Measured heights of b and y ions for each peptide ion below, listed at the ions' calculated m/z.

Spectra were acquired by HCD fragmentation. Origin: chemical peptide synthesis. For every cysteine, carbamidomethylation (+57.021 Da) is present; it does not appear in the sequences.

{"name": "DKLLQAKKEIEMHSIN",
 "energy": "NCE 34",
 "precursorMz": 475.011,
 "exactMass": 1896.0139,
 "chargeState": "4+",
 "ions": [[133.0608, 100, "y(1)"], [244.1292, 52, "b(2)"], [246.1448, 4, "y(2)"], [299.6816, 3, "b(5)^2+"], [352.2133, 2, "b(9)^3+"], [357.2133, 34, "b(3)"], [389.9081, 3, "b(10)^3+"], [432.9222, 3, "b(11)^3+"], [470.2358, 2, "y(4)"], [476.6024, 3, "b(12)^3+"], [522.2887, 65, "b(13)^3+"], [527.8164, 8, "b(9)^2+"], [551.2994, 66, "b(14)^3+"], [551.9713, 29, "y(14)^3+"], [588.9941, 6, "b(15)^3+"], [598.3559, 6, "b(5)"], [669.3930, 2, "b(6)"], [714.4000, 14, "b(12)^2+"], [782.9294, 5, "b(13)^2+"], [826.4454, 4, "b(14)^2+"], [827.4532, 3, "y(14)^2+"]]}

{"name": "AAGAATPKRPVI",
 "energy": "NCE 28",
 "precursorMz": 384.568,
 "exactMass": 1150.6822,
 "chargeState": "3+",
 "ions": [[132.1019, 1, "y(1)"], [143.0815, 21, "b(2)"], [200.1030, 17, "b(3)"], [271.1401, 3, "b(4)"], [328.2231, 2, "y(3)"], [355.2396, 18, "y(6)^2+"], [405.7634, 11, "y(7)^2+"], [441.2820, 5, "y(8)^2+"], [476.8005, 9, "y(9)^2+"], [484.3242, 2, "y(4)"], [505.3113, 100, "y(10)^2+"], [540.8298, 52, "y(11)^2+"], [612.4191, 3, "y(5)"], [709.4719, 55, "y(6)"], [810.5196, 9, "y(7)"], [881.5567, 5, "y(8)"]]}

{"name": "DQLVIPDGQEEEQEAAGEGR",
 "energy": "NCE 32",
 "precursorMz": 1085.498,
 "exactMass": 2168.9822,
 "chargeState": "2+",
 "ions": [[175.1190, 1, "y(1)"], [232.1404, 6, "y(2)"], [244.0928, 59, "b(2)"], [357.1768, 100, "b(3)"], [418.2045, 7, "y(4)"], [456.2453, 48, "b(4)"], [489.2416, 5, "y(5)"], [560.2787, 7, "y(6)"], [569.3293, 4, "b(5)"], [689.3213, 3, "y(7)"], [801.3373, 15, "y(15)^2+"], [817.3799, 5, "y(8)"], [857.8794, 5, "y(16)^2+"], [946.4225, 4, "y(9)"], [1075.4651, 4, "y(10)"], [1204.5077, 3, "y(11)"], [1389.5876, 12, "y(13)"], [1504.6146, 3, "y(14)"], [1601.6674, 52, "y(15)"], [1714.7515, 7, "y(16)"]]}

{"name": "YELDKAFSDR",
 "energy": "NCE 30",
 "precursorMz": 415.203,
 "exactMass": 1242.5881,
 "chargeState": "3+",
 "ions": [[175.1190, 40, "y(1)"], [262.6268, 2, "y(4)^2+"], [290.1459, 5, "y(2)"], [293.1132, 25, "b(2)"], [362.1928, 40, "y(6)^2+"], [377.1779, 41, "y(3)"], [419.7063, 31, "y(7)^2+"], [476.2484, 44, "y(8)^2+"], [524.2463, 76, "y(4)"], [535.2455, 1, "b(9)^2+"], [540.7697, 36, "y(9)^2+"], [595.2834, 100, "y(5)"], [720.3563, 1, "b(6)"], [723.3784, 20, "y(6)"], [838.4053, 23, "y(7)"]]}

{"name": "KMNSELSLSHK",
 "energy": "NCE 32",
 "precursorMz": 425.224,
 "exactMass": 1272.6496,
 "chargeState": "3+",
 "ions": [[147.1128, 15, "y(1)"], [242.6475, 5, "y(4)^2+"], [260.1427, 5, "b(2)"], [284.1717, 38, "y(2)"], [286.1635, 10, "y(5)^2+"], [295.6338, 2, "b(5)^2+"], [371.2037, 62, "y(3)"], [374.1856, 10, "b(3)"], [395.6918, 2, "b(7)^2+"], [452.2339, 2, "b(8)^2+"], [461.2177, 24, "b(4)"], [484.2878, 33, "y(4)"], [564.2793, 2, "b(10)^2+"], [571.3198, 100, "y(5)"], [590.2603, 54, "b(5)"], [684.4039, 20, "y(6)"], [703.3444, 10, "b(6)"], [790.3763, 4, "b(7)"], [813.4465, 2, "y(7)"], [900.4785, 2, "y(8)"], [1014.5214, 1, "y(9)"]]}

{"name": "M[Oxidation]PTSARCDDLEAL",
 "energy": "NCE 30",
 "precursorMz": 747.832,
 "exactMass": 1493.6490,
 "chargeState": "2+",
 "ions": [[132.1019, 30, "y(1)"], [203.1390, 43, "y(2)"], [245.0954, 33, "b(2)"], [332.1816, 5, "y(3)"], [346.1431, 5, "b(3)"], [433.1751, 2, "b(4)"], [445.2657, 1, "y(4)"], [468.1891, 3, "b(8)^2+"], [504.2122, 1, "b(5)"], [525.7026, 64, "b(9)^2+"], [582.2446, 46, "b(10)^2+"], [646.7659, 100, "b(11)^2+"], [660.3134, 4, "b(6)"], [674.3141, 2, "y(12)^2+"], [682.2845, 29, "b(12)^2+"], [820.3440, 2, "b(7)"], [935.3710, 4, "b(8)"], [991.4513, 3, "y(8)"], [1050.3979, 24, "b(9)"], [1062.4884, 4, "y(9)"], [1149.5205, 12, "y(10)"], [1163.4819, 23, "b(10)"], [1250.5681, 9, "y(11)"], [1292.5245, 23, "b(11)"], [1347.6208, 5, "y(12)"], [1363.5616, 4, "b(12)"]]}

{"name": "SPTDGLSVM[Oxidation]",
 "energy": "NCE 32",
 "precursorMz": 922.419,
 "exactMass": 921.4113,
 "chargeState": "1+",
 "ions": [[166.0532, 100, "y(1)"], [185.0921, 19, "b(2)"], [265.1216, 56, "y(2)"], [286.1397, 28, "b(3)"], [352.1537, 32, "y(3)"], [401.1667, 47, "b(4)"], [458.1881, 75, "b(5)"], [465.2378, 10, "y(4)"], [522.2592, 8, "y(5)"], [571.2722, 98, "b(6)"], [658.3043, 40, "b(7)"], [738.3339, 4, "y(7)"], [757.3727, 19, "b(8)"], [835.3866, 11, "y(8)"]]}

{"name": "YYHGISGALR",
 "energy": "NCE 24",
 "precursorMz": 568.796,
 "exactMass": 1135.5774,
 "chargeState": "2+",
 "ions": [[175.1190, 2, "y(1)"], [327.1339, 3, "b(2)"], [405.7327, 100, "y(8)^2+"], [416.2616, 2, "y(4)"], [464.1928, 20, "b(3)"], [487.2643, 11, "y(9)^2+"], [503.2936, 9, "y(5)"], [521.2143, 3, "b(4)"], [616.3777, 4, "y(6)"], [634.2984, 4, "b(5)"], [673.3992, 30, "y(7)"], [721.3304, 1, "b(6)"], [810.4581, 10, "y(8)"]]}

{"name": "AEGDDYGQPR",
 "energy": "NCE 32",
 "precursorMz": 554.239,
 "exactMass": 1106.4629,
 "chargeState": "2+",
 "ions": [[175.1190, 10, "y(1)"], [201.0870, 40, "b(2)"], [258.1085, 5, "b(3)"], [272.1717, 28, "y(2)"], [373.1354, 4, "b(4)"], [400.2303, 5, "y(3)"], [457.2518, 40, "y(4)"], [488.1623, 4, "b(5)"], [620.3151, 39, "y(5)"], [735.3420, 23, "y(6)"], [850.3690, 13, "y(7)"], [907.3904, 100, "y(8)"], [1036.4330, 3, "y(9)"]]}

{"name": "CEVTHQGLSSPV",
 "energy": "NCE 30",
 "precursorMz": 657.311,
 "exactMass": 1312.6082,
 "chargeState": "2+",
 "ions": [[215.1390, 100, "y(2)"], [290.0805, 9, "b(2)"], [302.1711, 13, "y(3)"], [389.1489, 4, "b(3)"], [463.2134, 2, "b(8)^2+"], [506.7295, 2, "b(9)^2+"], [627.2555, 3, "b(5)"], [755.3141, 7, "b(6)"], [925.4196, 12, "b(8)"], [1012.4517, 6, "b(9)"], [1099.4836, 11, "b(10)"]]}

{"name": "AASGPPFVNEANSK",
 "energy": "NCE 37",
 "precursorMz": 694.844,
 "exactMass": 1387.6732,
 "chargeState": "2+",
 "ions": [[143.0815, 23, "b(2)"], [147.1128, 13, "y(1)"], [230.1135, 4, "b(3)"], [234.1448, 16, "y(2)"], [287.1350, 5, "b(4)"], [348.1878, 18, "y(3)"], [384.1878, 3, "b(5)"], [419.2249, 23, "y(4)"], [503.2536, 28, "y(9)^2+"], [548.2675, 13, "y(5)"], [551.7800, 86, "y(10)^2+"], [662.3104, 41, "y(6)"], [727.3774, 3, "b(8)"], [761.3788, 34, "y(7)"], [908.4472, 29, "y(8)"], [970.4629, 1, "b(10)"], [1005.5000, 100, "y(9)"], [1102.5527, 29, "y(10)"], [1159.5742, 6, "y(11)"], [1246.6062, 4, "y(12)"]]}

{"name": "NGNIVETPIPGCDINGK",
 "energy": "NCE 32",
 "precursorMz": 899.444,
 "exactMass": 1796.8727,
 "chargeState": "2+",
 "ions": [[172.0717, 15, "b(2)"], [204.1343, 3, "y(2)"], [286.1146, 36, "b(3)"], [318.1772, 7, "y(3)"], [399.1987, 22, "b(4)"], [431.2613, 6, "y(4)"], [498.2671, 4, "b(5)"], [546.2882, 4, "y(5)"], [627.3097, 3, "b(6)"], [700.3480, 1, "y(13)^2+"], [706.3188, 4, "y(6)"], [728.3574, 3, "b(7)"], [763.3403, 4, "y(7)"], [860.3931, 100, "y(8)"], [973.4772, 4, "y(9)"], [1070.5299, 27, "y(10)"], [1171.5776, 11, "y(11)"], [1300.6201, 6, "y(12)"], [1399.6886, 10, "y(13)"]]}

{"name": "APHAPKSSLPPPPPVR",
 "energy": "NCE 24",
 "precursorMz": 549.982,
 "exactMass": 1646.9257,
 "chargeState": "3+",
 "ions": [[169.0972, 5, "b(2)"], [283.1765, 5, "y(5)^2+"], [331.7029, 11, "y(6)^2+"], [377.1932, 5, "b(4)"], [380.2292, 100, "y(7)^2+"], [445.2481, 15, "b(9)^2+"], [468.2929, 5, "y(4)"], [493.7745, 23, "b(10)^2+"], [542.3009, 9, "b(11)^2+"], [565.3456, 20, "y(5)"], [636.3771, 5, "y(12)^2+"], [662.3984, 40, "y(6)"], [671.8957, 3, "y(13)^2+"], [740.4252, 5, "y(14)^2+"], [759.4512, 22, "y(7)"], [776.4050, 3, "b(8)"], [889.4890, 32, "b(9)"]]}

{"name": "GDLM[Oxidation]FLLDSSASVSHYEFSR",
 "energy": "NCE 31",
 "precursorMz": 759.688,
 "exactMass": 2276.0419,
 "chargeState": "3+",
 "ions": [[175.1190, 23, "y(1)"], [262.1510, 4, "y(2)"], [286.1397, 57, "b(3)"], [409.2194, 20, "y(3)"], [419.6957, 5, "y(6)^2+"], [433.1751, 33, "b(4)"], [463.2118, 13, "y(7)^2+"], [538.2620, 22, "y(4)"], [556.2620, 20, "y(9)^2+"], [580.2436, 21, "b(5)"], [591.7805, 6, "y(10)^2+"], [635.2966, 14, "y(11)^2+"], [678.8126, 51, "y(12)^2+"], [693.3276, 12, "b(6)"], [701.3253, 39, "y(5)"], [736.3260, 77, "y(13)^2+"], [792.8681, 100, "y(14)^2+"], [838.3842, 32, "y(6)"], [849.4101, 61, "y(15)^2+"], [922.9443, 42, "y(16)^2+"], [925.4163, 84, "y(7)"], [996.4620, 14, "y(17)^2+"], [1024.4846, 27, "y(8)"], [1111.5167, 42, "y(9)"], [1182.5538, 27, "y(10)"], [1269.5858, 16, "y(11)"], [1356.6179, 6, "y(12)"], [1471.6448, 13, "y(13)"]]}